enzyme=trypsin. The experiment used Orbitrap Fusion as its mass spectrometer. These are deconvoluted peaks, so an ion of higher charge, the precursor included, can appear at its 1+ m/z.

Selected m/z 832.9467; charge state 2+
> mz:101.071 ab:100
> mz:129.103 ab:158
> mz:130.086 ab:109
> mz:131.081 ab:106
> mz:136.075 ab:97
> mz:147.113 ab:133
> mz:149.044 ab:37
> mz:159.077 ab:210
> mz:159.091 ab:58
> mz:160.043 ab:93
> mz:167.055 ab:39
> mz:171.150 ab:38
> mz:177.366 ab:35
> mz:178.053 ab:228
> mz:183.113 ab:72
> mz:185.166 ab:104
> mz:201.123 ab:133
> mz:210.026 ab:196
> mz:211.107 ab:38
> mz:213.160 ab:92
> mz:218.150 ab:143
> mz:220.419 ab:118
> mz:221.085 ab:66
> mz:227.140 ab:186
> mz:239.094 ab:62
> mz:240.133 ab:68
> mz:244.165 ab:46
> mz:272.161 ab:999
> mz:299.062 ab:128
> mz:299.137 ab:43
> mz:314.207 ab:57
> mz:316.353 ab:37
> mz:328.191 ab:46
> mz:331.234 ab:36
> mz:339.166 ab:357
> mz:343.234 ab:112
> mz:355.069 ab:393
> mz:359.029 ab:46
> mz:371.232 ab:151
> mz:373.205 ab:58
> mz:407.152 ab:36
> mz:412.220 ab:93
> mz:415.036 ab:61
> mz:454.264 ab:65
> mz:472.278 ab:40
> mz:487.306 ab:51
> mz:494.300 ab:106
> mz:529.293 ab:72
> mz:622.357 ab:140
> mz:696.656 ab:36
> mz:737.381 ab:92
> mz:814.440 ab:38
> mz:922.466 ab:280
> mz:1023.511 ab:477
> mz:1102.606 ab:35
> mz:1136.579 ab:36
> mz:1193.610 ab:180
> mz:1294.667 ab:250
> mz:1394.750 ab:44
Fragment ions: y1 +K at 147.113 | y2 +A at 218.150 | y3 +L at 331.234 | y4 +Y at 494.300 | y6 +GA at 622.357 | y7 +D at 737.381 | y9 +GQ at 922.466 | y10 +T at 1023.511 | y12 +GI at 1193.610 | y13 +T at 1294.667 | b2 +SA at 159.077 | b3 +L at 272.161 | b4 +V at 371.232 | b5 +T at 472.278 | b6 +G at 529.293 | y1-18 at 129.103 | y1-17 at 130.086 | y2-17 at 201.123 | y3-17 at 314.207 | b5-18 at 454.264 | a2 at 131.081 | a3 at 244.165 | a4 at 343.234 | int. LV-28 at 185.166 | int. LV at 213.160 | imm. Q at 101.071 | imm. Y at 136.075
Potential peptides:
* SALVTGITGQDGAYLAK, probability 99%
PTMs: none; Elemental formula: C73H121N19O25; Share of listed intensity explained: 61%; Bonds covered: 13 of 16; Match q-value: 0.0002